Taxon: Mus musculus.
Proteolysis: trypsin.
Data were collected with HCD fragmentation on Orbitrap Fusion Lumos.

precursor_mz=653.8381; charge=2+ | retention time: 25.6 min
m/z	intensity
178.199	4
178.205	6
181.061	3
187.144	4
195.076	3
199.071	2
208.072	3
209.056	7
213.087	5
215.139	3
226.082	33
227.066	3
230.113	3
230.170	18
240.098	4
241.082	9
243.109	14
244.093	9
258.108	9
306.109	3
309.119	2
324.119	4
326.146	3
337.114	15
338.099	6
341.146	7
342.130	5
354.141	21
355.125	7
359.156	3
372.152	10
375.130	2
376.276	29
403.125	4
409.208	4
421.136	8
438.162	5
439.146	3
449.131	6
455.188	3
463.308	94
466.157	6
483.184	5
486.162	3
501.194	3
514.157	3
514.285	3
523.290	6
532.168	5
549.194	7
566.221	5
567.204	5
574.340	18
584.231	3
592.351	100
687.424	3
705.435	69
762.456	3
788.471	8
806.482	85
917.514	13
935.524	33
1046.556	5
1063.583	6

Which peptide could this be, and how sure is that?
{"ENQETLESK(tmt)": 0.99}

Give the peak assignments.
y1+ 376.276, y2+ 463.308, y3+ 592.351, y4+ 705.435, y5+ 806.482, y6+ 935.524, y7+ 1063.583, b2+ 244.093, b3+ 372.152, b4+ 501.194, y3-H2O+ 574.340, y4-H2O+ 687.424, y5-H2O+ 788.471, y6-H2O+ 917.514, y7-NH3+ 1046.556, y7-H2O++ 523.290, b2-H2O+ 226.082, b2-NH3+ 227.066, b3-H2O+ 354.141, b3-NH3+ 355.125, b4-H2O+ 483.184, b5-H2O+ 584.231, internal-TL-CO 187.144, internal-TL 215.139, internal-QE-CO 230.113, internal-QE-H2O 240.098, internal-NQ 243.109, internal-QE 258.108, internal-QET-H2O 341.146, internal-QET 359.156, cleaved tag 230.170

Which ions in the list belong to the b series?
b2, b3 and b4.